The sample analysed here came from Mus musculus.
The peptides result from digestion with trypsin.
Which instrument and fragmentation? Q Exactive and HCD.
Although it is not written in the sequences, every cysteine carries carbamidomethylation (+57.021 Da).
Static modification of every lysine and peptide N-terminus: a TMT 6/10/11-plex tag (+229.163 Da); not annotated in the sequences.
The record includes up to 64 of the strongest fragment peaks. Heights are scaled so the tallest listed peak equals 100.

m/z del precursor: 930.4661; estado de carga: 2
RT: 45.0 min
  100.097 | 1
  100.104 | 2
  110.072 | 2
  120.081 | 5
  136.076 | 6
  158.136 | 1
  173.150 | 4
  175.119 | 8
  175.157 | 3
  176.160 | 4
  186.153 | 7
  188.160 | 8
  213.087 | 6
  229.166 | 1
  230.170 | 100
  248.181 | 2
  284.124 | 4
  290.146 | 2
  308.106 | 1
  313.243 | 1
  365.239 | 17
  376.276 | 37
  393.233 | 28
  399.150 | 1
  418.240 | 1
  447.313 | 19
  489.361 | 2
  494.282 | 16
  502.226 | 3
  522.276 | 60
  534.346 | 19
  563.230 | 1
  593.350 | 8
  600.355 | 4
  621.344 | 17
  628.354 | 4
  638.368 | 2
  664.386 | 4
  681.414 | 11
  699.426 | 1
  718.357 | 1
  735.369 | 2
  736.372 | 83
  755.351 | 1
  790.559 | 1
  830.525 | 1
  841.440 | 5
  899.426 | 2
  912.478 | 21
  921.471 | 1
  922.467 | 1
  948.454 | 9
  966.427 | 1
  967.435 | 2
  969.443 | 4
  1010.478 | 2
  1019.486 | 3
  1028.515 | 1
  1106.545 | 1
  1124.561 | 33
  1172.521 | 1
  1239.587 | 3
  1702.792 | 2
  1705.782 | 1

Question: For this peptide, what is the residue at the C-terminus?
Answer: Lysine, i.e. K.

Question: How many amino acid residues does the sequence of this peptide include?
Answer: Residues: 12.

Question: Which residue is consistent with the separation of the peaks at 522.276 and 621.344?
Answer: The gap equals 99.068 and corresponds to valine (V), which has a residue mass of 99.068.

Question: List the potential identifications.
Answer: YQ(deam)VDPDACFSAK (99%)

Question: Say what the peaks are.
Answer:
120.081,imm F
136.076,imm Y
213.087,internal DP
230.170,whole tag
284.124,internal PDA
308.106,internal CF
365.239,a1
376.276,y1
393.233,b1
399.150,internal DPDA
447.313,y2
494.282,a2
522.276,b2
534.346,y3
593.350,a3
621.344,b3
664.386,y4-NH3
681.414,y4
718.357,b4-H2O
736.372,b4
841.440,y5
912.478,y6
948.454,b6
1010.478,y7-NH3
1019.486,b7
1106.545,y8-H2O
1124.561,y8
1239.587,y9

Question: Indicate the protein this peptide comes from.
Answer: Non-selective voltage-gated ion channel VDAC1 (Vdac1, Q60932), residues 238 to 249.

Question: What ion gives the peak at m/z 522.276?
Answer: The m/z 522.276 peak is b2, meaning the first 2 residues (YQ), charge 1+.

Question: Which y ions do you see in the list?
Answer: y1, y2, y3, y4, y5, y6, y8 and y9.

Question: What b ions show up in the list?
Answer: b1, b2, b3, b4, b6 and b7.